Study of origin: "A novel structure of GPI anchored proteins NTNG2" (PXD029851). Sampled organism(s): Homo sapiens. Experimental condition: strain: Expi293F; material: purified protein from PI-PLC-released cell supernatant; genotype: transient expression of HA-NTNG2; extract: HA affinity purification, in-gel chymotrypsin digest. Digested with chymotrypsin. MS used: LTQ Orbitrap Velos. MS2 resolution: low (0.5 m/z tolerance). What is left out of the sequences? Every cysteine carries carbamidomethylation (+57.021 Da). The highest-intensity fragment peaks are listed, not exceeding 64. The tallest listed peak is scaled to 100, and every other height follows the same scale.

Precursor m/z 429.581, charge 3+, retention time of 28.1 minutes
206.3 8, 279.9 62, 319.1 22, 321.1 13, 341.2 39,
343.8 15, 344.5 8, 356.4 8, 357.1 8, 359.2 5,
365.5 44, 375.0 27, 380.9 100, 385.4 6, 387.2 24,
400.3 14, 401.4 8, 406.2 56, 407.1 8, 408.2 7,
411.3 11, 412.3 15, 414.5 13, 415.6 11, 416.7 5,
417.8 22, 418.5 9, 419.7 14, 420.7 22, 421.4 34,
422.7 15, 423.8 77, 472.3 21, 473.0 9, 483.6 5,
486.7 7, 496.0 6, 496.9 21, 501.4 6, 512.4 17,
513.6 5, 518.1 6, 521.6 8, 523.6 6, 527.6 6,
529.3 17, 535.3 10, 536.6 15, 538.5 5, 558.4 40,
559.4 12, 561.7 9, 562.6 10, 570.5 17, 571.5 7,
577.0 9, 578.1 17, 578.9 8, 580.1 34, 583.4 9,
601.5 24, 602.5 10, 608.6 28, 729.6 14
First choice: AGSKKEKHVRF (confidence 99%)
PTMs: none
Share of listed intensity explained: 43%
Bond coverage: 8 of 10
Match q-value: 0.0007
Protein: Netrin-G2 (NTNG2, Q96CW9)
Taxon: Homo sapiens
Fragment matches:
y3 +VRF: 421.4
y4 +H: 558.4
y4(2+): 279.9
y5(2+) +K: 343.8
y8(2+) +KKE: 536.6
y9(2+) +S: 580.1
y10(2+) +G: 608.6
y10(3+): 406.2
b6: 601.5
b7 +K: 729.6
b7(2+): 365.5
b9(2+) +HV: 483.6
b10(2+) +R: 561.7
b5 or y7(2+): 472.3
precursor-H2O(3+): 423.8
y4 isotope: 559.4
b6 isotope: 602.5